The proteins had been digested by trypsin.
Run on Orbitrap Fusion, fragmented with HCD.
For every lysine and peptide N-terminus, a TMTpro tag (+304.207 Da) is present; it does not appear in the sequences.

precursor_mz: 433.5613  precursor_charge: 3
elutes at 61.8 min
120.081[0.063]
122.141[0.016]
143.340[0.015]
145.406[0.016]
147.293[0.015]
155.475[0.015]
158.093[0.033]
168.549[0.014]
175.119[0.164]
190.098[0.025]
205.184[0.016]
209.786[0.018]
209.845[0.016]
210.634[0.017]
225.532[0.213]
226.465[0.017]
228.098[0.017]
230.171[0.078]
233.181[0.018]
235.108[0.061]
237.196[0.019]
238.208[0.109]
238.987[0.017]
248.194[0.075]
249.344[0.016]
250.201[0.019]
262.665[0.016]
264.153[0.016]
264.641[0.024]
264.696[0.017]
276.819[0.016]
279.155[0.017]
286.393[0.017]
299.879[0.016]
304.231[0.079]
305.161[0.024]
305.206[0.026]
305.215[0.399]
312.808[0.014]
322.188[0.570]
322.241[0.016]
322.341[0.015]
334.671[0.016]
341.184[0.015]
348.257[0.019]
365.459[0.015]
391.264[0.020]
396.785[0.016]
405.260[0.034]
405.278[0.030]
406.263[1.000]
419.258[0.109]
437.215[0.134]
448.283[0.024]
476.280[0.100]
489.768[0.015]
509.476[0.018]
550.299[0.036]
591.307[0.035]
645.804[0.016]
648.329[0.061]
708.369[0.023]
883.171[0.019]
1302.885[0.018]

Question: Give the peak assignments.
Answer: y1 +R 175.119; y2 +F 322.188; y3 +D 437.215; y4 +I 550.299; y6 +GT 708.369; b1 +N 419.258; b2 +G 476.280; b3 +D 591.307; b4 +G 648.329; y1-NH3 158.093; y2-NH3 305.161; a1 391.264; a2 448.283; imm F 120.081; tag ion 305.215

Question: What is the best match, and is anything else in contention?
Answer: NGDGTIDFR 99%

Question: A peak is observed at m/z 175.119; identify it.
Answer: The ion y1 gives the peak at m/z 175.119; it corresponds to the last residue (R), charge 1+.

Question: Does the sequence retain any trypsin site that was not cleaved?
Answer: Zero missed sites.

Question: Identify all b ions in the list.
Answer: b1, b2, b3 and b4.

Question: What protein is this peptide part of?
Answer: Hippocalcin-like protein 4 (Hpcal4, P35332), residues 75 to 83 (other genes whose proteins hold it: 3).